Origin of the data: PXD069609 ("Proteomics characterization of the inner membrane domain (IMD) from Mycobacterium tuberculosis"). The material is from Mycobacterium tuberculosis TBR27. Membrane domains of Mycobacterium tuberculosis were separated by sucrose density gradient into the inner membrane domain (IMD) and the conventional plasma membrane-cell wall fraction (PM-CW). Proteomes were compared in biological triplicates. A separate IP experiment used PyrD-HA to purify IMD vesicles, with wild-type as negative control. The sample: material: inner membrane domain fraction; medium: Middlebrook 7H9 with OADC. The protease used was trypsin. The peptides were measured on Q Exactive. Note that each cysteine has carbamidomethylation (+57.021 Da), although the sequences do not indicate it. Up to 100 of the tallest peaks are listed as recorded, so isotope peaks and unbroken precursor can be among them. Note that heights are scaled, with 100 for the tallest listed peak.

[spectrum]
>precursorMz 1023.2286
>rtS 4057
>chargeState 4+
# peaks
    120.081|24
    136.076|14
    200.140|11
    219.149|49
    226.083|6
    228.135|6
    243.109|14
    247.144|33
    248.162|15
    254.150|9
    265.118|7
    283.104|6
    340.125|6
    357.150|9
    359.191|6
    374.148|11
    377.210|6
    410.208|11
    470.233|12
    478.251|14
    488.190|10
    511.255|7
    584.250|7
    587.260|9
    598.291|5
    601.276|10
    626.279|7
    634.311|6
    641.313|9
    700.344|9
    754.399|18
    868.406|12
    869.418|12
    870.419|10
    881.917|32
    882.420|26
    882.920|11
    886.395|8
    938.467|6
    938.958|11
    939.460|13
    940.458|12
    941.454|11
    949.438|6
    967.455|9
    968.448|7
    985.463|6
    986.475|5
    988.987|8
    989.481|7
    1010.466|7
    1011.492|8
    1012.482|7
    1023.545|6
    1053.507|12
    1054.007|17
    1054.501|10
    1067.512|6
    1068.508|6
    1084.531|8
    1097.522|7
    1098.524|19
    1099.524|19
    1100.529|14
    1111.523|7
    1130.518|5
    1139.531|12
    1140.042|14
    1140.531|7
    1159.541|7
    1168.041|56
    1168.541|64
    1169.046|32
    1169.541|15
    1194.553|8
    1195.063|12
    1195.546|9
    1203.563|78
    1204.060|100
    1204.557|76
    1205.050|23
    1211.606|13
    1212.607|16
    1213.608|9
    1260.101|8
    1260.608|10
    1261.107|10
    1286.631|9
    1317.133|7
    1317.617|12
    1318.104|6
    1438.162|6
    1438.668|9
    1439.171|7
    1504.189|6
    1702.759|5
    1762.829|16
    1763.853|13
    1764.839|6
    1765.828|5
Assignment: FVYTSSNSVVMGGQNIAGGDETLPYTDRFNDLYTETK
How sure: confident, 99%
Not ruled out: none found
Elemental formula: C179H269N45O63S
Calculated monoisotopic mass: 4088.8950 Da
Error: -2.4 ppm
Share of listed intensity explained: 78%
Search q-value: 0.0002
From protein: 3 beta-hydroxysteroid dehydrogenase/Delta 5-->4-isomerase (Rv1106c, P9WQP7)
Position in protein: 126-162
Organism: Mycobacterium tuberculosis
Residues the ladder does not order: S6-S8, G12-Q14, G19-D20, P24-D27, R28-D31, T34-E35, T36-K37
Annotation:
248.162 y2
478.251 y4
641.313 y5
754.399 y6
1286.631 y10
1762.829 y14
881.917 y14++
938.467 y15++
988.987 y16++
1053.507 y17++
1139.531 y19++
1168.041 y20++
1203.563 y21++
1260.101 y22++
1317.133 y23++
1438.162 y26++
986.475 y36++++
247.144 b2
410.208 b3
511.255 b4
598.291 b5
886.395 b8
985.463 b9
1084.531 b10
359.191 y3-H2O
1159.541 y20-NH3++
1194.553 y21-H2O++
967.455 b9-H2O
1067.512 b10-NH3
219.149 a2
200.140 int. NI-CO
228.135 int. NI
243.109 int. QN
265.118 int. YT
357.150 int. GGQN
374.148 int. MGGQ
120.081 F immonium
136.076 Y immonium
882.420 y14++ M+1
882.920 y14++ M+2
938.958 y15++ M+1
939.460 y15++ M+2
968.448 b9-H2O M+1
989.481 y16++ M+1
1054.007 y17++ M+1
1054.501 y17++ M+2
1068.508 b10-NH3 M+1
1140.042 y19++ M+1
1140.531 y19++ M+2
1168.541 y20++ M+1
1169.046 y20++ M+2
1169.541 y20++ M+3
1195.063 y21-H2O++ M+1
1195.546 y21-H2O++ M+2
1204.060 y21++ M+1
1204.557 y21++ M+2
1205.050 y21++ M+3
1260.608 y22++ M+1
1261.107 y22++ M+2
1317.617 y23++ M+1
1318.104 y23++ M+2
1438.668 y26++ M+1
1439.171 y26++ M+2
1763.853 y14 M+1
1764.839 y14 M+2
1765.828 y14 M+3